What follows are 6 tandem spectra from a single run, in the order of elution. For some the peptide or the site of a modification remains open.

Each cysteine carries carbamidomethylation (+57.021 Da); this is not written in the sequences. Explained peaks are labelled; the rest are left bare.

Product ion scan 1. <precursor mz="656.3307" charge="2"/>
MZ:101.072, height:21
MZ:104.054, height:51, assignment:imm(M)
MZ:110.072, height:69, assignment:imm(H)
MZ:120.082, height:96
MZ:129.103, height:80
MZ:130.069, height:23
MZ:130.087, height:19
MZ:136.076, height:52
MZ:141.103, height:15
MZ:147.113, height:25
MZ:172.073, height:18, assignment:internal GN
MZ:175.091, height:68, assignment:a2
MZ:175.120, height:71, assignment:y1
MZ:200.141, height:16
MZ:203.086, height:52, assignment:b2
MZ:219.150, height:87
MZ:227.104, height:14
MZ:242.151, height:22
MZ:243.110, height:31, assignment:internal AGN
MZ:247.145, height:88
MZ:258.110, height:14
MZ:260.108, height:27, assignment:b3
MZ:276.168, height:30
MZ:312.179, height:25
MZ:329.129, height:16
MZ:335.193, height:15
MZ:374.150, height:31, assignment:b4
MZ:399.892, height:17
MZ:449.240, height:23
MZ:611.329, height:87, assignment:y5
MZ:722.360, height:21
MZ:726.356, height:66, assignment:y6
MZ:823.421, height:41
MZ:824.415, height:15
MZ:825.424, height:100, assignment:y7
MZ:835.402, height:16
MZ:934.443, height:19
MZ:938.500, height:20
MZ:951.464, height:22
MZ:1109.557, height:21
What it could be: {"MAGNIVN(deam)GHIER": "almost certain"}

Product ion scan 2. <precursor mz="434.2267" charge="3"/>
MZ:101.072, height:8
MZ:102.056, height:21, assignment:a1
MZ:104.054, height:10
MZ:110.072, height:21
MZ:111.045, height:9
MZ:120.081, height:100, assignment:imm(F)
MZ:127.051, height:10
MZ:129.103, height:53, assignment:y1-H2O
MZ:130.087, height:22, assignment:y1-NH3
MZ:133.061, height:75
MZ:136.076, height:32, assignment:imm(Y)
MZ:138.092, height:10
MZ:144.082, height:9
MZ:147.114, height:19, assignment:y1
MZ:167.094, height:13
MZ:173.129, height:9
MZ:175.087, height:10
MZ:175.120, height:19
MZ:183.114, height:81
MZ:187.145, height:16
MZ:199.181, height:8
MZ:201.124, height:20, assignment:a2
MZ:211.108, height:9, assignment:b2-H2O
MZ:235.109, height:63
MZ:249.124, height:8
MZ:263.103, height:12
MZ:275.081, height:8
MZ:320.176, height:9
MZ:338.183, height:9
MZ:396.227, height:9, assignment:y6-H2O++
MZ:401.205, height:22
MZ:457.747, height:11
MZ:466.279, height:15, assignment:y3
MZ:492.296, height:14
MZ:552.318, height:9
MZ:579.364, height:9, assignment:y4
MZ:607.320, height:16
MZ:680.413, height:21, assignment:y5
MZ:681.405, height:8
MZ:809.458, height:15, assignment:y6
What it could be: {"EVDFETIYRK at M+1": "almost certain"}

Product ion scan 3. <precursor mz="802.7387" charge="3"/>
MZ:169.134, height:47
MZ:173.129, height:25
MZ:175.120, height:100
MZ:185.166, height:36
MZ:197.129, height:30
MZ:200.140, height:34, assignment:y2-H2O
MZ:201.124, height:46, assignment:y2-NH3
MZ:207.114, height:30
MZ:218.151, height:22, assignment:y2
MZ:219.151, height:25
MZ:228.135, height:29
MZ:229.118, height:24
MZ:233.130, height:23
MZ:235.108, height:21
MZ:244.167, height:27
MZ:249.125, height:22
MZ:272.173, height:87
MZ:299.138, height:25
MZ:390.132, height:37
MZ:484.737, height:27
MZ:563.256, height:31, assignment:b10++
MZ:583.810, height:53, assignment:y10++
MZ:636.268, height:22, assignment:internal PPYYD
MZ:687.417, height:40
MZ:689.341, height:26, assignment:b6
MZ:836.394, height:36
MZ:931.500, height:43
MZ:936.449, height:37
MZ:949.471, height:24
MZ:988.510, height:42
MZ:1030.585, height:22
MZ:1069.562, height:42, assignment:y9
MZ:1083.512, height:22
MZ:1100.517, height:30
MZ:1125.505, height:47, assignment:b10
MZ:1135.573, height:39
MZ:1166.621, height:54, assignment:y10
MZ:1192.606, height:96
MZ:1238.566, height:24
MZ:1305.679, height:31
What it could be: {"VDSHIHSGYEIPPYYDSLIAK at M+2": "highly likely"}

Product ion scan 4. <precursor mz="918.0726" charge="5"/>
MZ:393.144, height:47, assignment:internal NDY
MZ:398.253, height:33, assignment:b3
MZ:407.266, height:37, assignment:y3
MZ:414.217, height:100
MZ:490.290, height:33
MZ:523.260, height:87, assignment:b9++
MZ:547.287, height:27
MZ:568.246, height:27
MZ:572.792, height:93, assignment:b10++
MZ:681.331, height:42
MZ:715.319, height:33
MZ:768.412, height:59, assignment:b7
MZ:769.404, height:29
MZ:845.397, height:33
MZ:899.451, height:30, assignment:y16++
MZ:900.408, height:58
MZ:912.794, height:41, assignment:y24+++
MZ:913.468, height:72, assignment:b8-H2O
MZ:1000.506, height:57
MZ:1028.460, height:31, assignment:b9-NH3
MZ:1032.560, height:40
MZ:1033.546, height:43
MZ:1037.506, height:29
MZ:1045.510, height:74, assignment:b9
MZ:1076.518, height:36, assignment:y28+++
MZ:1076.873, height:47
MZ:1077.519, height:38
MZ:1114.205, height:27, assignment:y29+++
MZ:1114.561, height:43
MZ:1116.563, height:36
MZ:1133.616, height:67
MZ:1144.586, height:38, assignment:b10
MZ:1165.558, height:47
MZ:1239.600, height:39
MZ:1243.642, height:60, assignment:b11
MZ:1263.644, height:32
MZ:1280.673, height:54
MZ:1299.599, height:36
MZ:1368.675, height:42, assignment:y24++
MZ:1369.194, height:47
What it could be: {"QRIPGSEYNVVINDYVPDAELRQEPVNESDRPDNPAVFIK at M+3": "about even"}

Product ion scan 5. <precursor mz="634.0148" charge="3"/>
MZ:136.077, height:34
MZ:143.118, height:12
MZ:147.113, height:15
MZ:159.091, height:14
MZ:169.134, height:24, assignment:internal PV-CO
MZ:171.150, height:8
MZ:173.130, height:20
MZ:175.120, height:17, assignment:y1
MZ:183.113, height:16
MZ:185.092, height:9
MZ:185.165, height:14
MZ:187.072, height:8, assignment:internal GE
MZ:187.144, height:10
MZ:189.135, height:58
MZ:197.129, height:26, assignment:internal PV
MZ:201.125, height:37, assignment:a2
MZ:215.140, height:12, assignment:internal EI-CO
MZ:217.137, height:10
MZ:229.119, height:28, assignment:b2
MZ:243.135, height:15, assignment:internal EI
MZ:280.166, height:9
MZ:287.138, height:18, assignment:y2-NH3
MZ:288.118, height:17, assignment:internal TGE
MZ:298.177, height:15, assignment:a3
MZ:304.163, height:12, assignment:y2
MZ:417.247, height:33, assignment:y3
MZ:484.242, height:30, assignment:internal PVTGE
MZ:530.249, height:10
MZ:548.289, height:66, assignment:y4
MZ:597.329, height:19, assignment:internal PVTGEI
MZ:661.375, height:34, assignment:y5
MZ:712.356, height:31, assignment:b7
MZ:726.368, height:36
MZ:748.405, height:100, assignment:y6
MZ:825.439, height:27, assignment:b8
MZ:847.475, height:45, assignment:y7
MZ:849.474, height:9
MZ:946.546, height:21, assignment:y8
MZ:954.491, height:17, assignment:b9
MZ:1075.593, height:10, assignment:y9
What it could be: {"IDPVTGEIEVVSLMID(me)R": "about even", "IDPVTGEIEVVSLMIDR(me)": "about even"}

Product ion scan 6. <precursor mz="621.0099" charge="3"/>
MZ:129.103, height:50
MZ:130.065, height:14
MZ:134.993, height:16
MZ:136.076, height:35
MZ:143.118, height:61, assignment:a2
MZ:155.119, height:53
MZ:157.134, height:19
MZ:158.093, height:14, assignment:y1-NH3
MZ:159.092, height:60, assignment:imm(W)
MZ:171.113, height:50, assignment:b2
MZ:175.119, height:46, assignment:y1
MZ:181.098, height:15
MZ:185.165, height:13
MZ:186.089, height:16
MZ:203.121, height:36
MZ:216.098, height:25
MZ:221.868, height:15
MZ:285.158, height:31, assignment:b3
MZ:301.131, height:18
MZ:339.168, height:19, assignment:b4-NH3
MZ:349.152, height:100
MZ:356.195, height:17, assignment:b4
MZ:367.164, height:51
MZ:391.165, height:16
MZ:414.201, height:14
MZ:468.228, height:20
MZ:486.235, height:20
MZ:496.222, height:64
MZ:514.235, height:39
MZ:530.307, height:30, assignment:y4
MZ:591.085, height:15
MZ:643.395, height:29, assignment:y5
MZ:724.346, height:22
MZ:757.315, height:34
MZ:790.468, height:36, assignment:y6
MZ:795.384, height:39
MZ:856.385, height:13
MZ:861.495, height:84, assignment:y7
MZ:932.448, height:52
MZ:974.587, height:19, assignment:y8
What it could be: {"GINAVWNMIAFLNQIR at M+1": "almost certain"}

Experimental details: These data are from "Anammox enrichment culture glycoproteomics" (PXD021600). The study's record names Candidatus Kuenenia stuttgartensis and Candidatus Brocadia sapporoensis. Digestion was done with trypsin. MS2 spectra: HCD, acquired on Q Exactive.